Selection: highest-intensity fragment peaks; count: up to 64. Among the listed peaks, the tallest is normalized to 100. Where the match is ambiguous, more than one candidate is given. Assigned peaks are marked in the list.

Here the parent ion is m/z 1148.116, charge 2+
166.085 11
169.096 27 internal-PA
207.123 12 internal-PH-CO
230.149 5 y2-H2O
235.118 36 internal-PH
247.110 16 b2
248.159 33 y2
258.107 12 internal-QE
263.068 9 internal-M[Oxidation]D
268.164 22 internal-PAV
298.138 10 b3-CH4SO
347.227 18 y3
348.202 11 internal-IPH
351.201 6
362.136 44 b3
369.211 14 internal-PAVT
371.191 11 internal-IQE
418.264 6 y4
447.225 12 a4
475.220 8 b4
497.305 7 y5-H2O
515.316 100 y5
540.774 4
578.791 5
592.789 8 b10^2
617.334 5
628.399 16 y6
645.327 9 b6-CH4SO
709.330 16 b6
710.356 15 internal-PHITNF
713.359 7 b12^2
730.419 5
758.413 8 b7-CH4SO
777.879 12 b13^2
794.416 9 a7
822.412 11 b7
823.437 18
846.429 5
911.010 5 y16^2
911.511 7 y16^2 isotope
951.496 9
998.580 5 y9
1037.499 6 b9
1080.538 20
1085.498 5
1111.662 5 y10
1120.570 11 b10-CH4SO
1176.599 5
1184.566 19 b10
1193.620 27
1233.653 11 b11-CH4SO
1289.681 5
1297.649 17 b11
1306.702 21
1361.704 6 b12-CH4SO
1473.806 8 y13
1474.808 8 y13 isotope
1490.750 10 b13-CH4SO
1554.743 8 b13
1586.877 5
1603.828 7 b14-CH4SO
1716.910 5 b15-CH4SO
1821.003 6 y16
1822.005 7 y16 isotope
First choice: VM[Oxidation]DIPHITNFIQELLPAVTK
Confidence in the match: 99%
Chemical formula: C105H171N25O30S
Order not fixed by the main ion series: V1-M2, P5-H6, T8-N9, T19-K20

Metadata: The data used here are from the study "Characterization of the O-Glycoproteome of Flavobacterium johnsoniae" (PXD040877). Sample species: Flavobacterium johnsoniae UW101. For digestion, trypsin was used. Instrument of acquisition: Orbitrap Fusion Lumos.